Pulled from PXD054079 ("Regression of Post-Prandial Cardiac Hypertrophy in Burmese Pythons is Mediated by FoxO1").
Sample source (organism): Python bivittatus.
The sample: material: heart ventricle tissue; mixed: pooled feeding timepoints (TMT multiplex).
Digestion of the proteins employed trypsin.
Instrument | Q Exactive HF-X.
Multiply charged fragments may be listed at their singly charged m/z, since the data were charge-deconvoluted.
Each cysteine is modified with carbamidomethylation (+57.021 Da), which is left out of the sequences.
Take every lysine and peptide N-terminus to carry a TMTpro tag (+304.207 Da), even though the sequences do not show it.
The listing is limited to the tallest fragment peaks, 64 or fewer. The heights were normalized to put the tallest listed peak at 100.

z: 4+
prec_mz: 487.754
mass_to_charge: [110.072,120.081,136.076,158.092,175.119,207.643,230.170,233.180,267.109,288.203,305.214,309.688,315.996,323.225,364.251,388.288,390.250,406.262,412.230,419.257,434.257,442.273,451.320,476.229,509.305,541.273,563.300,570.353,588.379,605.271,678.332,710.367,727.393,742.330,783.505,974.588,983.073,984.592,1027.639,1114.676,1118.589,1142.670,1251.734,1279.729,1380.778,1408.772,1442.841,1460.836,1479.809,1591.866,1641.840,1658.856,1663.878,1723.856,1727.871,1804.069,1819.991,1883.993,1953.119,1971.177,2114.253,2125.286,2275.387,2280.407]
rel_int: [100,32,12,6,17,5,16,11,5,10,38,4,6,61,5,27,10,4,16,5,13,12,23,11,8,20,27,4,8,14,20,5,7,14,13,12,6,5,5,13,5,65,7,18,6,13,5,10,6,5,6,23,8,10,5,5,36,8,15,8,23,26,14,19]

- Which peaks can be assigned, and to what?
  175.12 y1 +R, 434.26 b1 +E, 563.30 b2 +E, 710.37 b3 +F, 1142.67 b4 +K, 1279.73 b5 +H, 1408.77 b6 +E, 1479.81 b7 +A, 158.09 y1-NH3, 476.23 y4-CH4SO, 605.27 y5-CH4SO, 742.33 y6-CH4SO, 406.26 a1, 1114.68 a4, 1251.73 a5, 1380.78 a6, 110.07 imm H, 120.08 imm F, 305.21 cleaved tag

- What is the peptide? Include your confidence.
  EEFKHEAM(ox)M(ox)R
Est. probability: 99%
Close rivals: n/a

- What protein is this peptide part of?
  Tyrosine-protein kinase transmembrane receptor ROR2 (ROR2, A0A9F2QX06), residues 483 to 492.